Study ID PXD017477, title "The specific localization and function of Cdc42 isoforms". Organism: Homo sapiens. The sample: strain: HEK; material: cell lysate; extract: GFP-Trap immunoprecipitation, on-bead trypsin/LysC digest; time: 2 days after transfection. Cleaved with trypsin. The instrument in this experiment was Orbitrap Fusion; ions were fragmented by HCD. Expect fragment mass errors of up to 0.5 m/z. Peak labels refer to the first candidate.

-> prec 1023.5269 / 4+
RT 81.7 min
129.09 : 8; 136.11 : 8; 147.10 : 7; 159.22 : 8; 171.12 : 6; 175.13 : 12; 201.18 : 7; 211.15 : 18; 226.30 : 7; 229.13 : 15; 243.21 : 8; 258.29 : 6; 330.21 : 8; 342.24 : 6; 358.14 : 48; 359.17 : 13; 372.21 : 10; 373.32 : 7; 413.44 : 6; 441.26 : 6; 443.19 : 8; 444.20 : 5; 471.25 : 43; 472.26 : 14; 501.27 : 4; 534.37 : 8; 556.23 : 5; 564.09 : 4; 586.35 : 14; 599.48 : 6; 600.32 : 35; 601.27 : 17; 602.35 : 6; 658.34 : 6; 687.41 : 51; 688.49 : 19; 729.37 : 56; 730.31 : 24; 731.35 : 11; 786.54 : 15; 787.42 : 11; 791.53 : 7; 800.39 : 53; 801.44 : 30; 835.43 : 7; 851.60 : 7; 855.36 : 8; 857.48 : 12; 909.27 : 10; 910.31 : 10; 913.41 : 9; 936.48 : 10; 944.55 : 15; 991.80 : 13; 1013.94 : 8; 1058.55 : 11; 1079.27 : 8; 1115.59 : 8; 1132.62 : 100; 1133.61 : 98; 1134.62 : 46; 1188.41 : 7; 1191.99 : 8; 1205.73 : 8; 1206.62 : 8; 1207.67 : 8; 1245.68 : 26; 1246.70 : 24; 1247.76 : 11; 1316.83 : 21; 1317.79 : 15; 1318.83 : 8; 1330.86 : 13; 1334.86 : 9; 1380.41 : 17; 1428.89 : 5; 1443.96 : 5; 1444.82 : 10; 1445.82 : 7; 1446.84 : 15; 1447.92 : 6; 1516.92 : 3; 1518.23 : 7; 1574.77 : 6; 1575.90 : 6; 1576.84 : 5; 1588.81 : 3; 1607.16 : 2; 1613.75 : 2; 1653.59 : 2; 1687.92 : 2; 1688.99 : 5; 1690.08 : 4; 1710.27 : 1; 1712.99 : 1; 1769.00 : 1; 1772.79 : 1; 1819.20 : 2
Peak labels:
  175.13 y1 +R
  687.41 y6
  786.54 y7 +V
  857.48 y8 +A
  944.55 y9 +S
  1058.55 y10 +N
  1205.73 y11 +F
  1191.99 y21^2+
  201.18 b2 +LS
  330.21 b3 +E
  443.19 b8^2+
  855.36 b16^2+
  1443.96 b26^2+
  358.14 y3-17
  471.25 y4-18
  1316.83 y12-17
  441.26 b4-17
  600.32 b11^2+ or a6
  359.17 y3-17 13C
  472.26 y4-18 13C
  688.49 y6 13C
  1317.79 y12-17 13C
Putative peptide: LSEQGLKEVTLLGQNVNSFRDNSEVQFNSAVPTNLSR, 0.90
Mods: none
Chemical formula: C175H284N52O61
Monoisotopic mass: 4090.0719 Da
Measured neutral mass: 4090.078 Da